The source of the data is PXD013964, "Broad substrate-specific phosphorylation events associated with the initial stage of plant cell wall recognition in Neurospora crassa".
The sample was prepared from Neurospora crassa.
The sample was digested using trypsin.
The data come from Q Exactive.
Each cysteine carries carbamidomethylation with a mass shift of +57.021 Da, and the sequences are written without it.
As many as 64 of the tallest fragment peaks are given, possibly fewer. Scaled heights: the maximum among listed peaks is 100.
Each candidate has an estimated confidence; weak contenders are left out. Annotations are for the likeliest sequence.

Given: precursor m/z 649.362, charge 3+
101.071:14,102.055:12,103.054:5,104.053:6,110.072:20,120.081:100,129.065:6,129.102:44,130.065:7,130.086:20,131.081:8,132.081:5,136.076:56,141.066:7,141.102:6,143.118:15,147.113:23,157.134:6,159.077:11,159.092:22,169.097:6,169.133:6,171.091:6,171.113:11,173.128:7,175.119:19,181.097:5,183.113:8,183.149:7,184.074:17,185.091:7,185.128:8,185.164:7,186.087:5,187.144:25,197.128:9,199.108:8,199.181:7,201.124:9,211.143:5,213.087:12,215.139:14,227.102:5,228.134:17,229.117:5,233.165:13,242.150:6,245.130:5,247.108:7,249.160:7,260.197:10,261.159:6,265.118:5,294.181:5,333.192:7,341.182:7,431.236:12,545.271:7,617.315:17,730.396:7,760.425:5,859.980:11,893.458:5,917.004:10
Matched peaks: 101.07 [imm(Q)]; 120.08 [imm(F)]; 136.08 [imm(Y)]; 159.09 [imm(W)]; 175.12 [y1]; 228.13 [b2]; 431.24 [y4]; 617.32 [y5]; 730.40 [y6]; 760.43 [y12 2+]; 859.98 [y14 2+]; 893.46 [y7]; 917.00 [y15 2+]
Hits:
1. INAQIRPFIYLWAANR, 99%
Modifications: none
Chemical formula: C92H140N26O21
Calculated mass: 1945.0686 Da
From protein: ATP-dependent bile acid permease (NCU03591, Q7S770)
Neutral mass: 1945.064 Da